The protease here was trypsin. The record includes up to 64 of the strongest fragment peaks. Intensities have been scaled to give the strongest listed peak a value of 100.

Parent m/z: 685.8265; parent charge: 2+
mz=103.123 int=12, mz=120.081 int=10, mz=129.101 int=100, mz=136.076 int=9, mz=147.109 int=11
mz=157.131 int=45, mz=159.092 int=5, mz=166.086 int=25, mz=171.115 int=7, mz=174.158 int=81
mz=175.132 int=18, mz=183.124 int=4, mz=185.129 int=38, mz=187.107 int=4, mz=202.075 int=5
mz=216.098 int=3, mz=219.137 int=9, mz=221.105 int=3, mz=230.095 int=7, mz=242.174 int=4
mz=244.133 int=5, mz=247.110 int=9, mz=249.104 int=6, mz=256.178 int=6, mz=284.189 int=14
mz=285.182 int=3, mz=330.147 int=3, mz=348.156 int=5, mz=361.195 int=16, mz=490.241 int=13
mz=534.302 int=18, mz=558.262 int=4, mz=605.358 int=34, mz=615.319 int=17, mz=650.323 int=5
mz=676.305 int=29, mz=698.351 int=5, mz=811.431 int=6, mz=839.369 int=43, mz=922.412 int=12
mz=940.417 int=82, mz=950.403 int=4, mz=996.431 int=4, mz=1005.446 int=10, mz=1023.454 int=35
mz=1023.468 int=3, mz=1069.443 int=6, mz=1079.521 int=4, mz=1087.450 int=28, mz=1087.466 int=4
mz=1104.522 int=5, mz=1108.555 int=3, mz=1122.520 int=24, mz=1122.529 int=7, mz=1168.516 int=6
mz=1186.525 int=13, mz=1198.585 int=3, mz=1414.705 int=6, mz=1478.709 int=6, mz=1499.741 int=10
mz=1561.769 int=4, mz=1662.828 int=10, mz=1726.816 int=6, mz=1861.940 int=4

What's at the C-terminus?
Arginine [R].

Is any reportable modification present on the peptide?
Affirmative: oxidation on M4.

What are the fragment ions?
* 136.076 = Y immonium
* 159.092 = W immonium
* 185.129 = b2
* 330.147 = y5-NH3^2
* 348.156 = int. VM[Oxidation]T
* 361.195 = y2
* 490.241 = y3
* 676.305 = y5
* 839.369 = y6
* 922.412 = y7-H2O
* 940.417 = y7
* 1023.454 = y8-CH4SO
* 1069.443 = y8-H2O
* 1087.450 = y8
* 1122.520 = y9-CH4SO
* 1168.516 = y9-H2O
* 1186.525 = y9

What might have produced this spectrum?
AIVM[Oxidation]TYADEWR (prob. 99%)